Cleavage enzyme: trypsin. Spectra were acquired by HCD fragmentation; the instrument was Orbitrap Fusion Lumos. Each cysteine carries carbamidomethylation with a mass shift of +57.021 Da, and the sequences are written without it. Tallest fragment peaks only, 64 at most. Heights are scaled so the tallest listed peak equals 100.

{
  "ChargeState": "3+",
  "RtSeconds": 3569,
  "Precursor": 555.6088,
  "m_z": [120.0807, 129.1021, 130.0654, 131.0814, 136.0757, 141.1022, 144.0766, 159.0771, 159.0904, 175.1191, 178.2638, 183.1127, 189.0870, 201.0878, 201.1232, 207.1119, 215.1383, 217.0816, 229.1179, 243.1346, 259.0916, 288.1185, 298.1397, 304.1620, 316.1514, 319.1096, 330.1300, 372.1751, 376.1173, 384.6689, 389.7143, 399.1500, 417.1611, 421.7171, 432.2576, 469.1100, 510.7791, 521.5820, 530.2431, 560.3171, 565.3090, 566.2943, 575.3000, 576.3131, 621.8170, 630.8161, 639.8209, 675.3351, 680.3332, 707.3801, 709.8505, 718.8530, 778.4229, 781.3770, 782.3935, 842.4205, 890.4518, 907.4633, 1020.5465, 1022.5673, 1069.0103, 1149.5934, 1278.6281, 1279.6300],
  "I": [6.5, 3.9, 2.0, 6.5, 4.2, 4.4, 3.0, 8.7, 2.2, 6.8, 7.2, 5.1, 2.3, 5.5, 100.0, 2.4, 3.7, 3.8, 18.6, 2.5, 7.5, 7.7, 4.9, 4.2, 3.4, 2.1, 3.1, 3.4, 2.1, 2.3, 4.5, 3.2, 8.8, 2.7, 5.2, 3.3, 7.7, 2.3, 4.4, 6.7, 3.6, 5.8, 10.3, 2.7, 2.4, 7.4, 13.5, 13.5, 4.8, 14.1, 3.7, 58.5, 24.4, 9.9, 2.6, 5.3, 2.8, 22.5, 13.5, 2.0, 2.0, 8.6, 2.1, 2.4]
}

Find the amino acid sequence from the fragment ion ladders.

The precursor at m/z 555.6088 with charge 3+ has a neutral mass of 1663.805 Da.

y series (read from the C-terminus; start 19.018, water plus a proton):
y1 175.1191: +156.1013 = R
y2 304.1620: +129.0429 = E
y3 432.2576: +128.0956 = K
y4 560.3171: +128.0595 = Q
y5 707.3801: +147.0630 = F
y6 778.4229: +71.0428 = A
y7 907.4633: +129.0404 = E
y8 1020.5465: +113.0832 = L/I
y9 1149.5934: +129.0469 = E
y10 1278.6281: +129.0347 = E
Between the last y ion and the whole peptide (MH+): 386.18 = a stretch of undetermined residues

Reading the b ions from the N-terminus, with a proton (1.007) as the start:
b2 229.1179: +228.1106 = a gap, perhaps D + L/I, or E + V, or M + P
b3 316.1514: +87.0335 = S

Joining the ladders at b 316.1514 and y 1278.6281: 71.04 = A

Together the steps give [gap 228.1106]SAEELEAFQKER, with each open stretch written as its mass. Leu and Ile weigh the same, so both are written L.

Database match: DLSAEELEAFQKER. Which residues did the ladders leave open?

- DL: calculated 228.111, observed 228.1106
The peptide's calculated mass is 1663.805 Da.

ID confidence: high
Fragment assignments:
a2 201.1232
y12++ 718.8530
y6 778.4229
y7 907.4633
b2 229.1179
y5 707.3801
y11++ 675.3351
y10++ 639.8209
y8 1020.5465
y9++ 575.3000
internal SAEE 417.1611
internal SA 159.0771
y9 1149.5934
internal SAE 288.1185
y8++ 510.7791
internal EE 259.0916
y10-H2O++ 630.8161
y1 175.1191
y4 560.3171
internal SA-CO 131.0814
imm. F 120.0807
y9-H2O++ 566.2943
internal AE 201.0878
y3 432.2576
b3-H2O 298.1397
y6++ 389.7143
y2 304.1620
y12-H2O++ 709.8505
internal EL-CO 215.1383
internal EEL 372.1751
b3 316.1514
internal AEE 330.1300
internal EL 243.1346
y10 13C 1279.6300
y10 1278.6281